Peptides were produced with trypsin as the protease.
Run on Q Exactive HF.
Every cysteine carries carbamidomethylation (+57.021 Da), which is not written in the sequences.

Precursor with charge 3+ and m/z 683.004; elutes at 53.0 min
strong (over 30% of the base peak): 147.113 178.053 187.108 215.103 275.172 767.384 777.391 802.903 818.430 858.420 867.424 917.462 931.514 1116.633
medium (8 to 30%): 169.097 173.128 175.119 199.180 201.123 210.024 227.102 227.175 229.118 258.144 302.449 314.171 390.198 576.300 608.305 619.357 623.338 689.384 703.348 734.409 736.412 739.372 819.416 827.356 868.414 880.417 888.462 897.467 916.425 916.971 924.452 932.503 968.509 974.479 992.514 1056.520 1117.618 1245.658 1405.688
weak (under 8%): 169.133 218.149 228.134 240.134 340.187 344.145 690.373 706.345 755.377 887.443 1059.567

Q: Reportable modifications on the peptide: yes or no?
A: Yes. Modification list: deamidation on Q4.

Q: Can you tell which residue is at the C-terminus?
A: Lysine, i.e. K.

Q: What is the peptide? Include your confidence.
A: VDVQ(deam)AGACEGKLELSVDGAK
Confidence in the match: 0.99

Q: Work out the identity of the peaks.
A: y16²⁺ (802.903), b2 (215.103), y15²⁺ (767.384), y17-H2O²⁺ (858.420), y17²⁺ (867.424), y3 (275.172), a2 (187.108), y9 (931.514), y8 (818.430), y1 (147.113), y11 (1116.633), y6 (576.300), y19²⁺ (974.479), y7 (689.384), y2-NH3 (201.123), y18²⁺ (916.971), internal VQ(deam) (229.118), y12 (1245.658), y4 (390.198), b3 (314.171), y13²⁺ (703.348), y12²⁺ (623.338), y13 (1405.688), y3-NH3 (258.144), internal DVQ(deam) (344.145), y2 (218.149)